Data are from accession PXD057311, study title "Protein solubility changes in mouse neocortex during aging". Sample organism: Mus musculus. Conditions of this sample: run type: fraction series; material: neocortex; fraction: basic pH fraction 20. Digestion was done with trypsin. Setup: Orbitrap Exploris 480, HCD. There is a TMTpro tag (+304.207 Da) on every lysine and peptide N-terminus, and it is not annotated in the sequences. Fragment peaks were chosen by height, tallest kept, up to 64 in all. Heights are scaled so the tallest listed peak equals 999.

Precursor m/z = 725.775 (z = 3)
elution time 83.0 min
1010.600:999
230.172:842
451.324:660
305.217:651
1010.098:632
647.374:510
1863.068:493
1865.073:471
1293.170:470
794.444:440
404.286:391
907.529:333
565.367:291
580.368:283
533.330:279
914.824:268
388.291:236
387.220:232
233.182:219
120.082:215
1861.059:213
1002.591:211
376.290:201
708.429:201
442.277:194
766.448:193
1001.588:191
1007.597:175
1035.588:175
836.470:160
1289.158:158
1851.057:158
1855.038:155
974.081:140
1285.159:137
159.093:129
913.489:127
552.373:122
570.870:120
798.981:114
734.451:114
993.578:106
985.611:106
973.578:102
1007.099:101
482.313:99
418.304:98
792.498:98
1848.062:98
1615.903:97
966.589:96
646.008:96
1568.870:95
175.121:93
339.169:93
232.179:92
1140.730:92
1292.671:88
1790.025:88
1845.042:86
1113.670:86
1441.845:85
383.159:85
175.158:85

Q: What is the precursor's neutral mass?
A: (m/z − 1.00728) × 3 = 2174.303 Da.

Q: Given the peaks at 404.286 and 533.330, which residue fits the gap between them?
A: Spacing 129.044 -> glutamate (E), residue mass 129.043.

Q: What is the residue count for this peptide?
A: It has 10 residues.

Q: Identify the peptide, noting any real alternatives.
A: VENFIQKQEK (99%)

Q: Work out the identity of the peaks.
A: {"451.324": "y1", "580.368": "y2", "708.429": "y3", "1140.730": "y4", "570.870": "y4++", "404.286": "b1", "533.330": "b2", "647.374": "b3", "794.444": "b4", "907.529": "b5", "1035.588": "b6", "734.451": "b7++", "376.290": "a1", "766.448": "a4", "1007.597": "a6", "120.082": "immonium F", "305.217": "tag ion"}